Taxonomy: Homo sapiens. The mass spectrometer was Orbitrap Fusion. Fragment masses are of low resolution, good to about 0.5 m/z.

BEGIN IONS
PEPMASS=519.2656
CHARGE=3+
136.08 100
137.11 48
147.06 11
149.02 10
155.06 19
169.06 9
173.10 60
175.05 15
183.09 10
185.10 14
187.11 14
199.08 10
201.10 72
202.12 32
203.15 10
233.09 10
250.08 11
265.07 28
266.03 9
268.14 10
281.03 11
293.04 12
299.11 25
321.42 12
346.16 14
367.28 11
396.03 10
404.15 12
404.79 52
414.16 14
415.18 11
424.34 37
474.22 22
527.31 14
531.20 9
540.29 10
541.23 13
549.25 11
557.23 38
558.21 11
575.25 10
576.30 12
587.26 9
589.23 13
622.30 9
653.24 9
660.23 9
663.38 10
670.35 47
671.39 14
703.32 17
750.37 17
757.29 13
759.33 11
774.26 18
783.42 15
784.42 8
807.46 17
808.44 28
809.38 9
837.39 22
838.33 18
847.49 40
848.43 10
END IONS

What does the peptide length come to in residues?
The peptide has 14 residues.

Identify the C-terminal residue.
Lysine, written K.

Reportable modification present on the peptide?
Yep: a heavy SILAC label on K9 and a heavy SILAC label on K14.

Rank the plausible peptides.
#1 YESLTDPSK(+8)LDSGK(+8) (confidence 99%)

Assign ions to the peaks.
136.08 immonium Y, 155.06 y1, 265.07 a2, 293.04 b2, 299.11 y3, 414.16 y4, 424.34 y8(2+), 527.31 y5, 589.23 y11(2+), 663.38 y6, 750.37 y7, 847.49 y8, 848.43 y8 M+1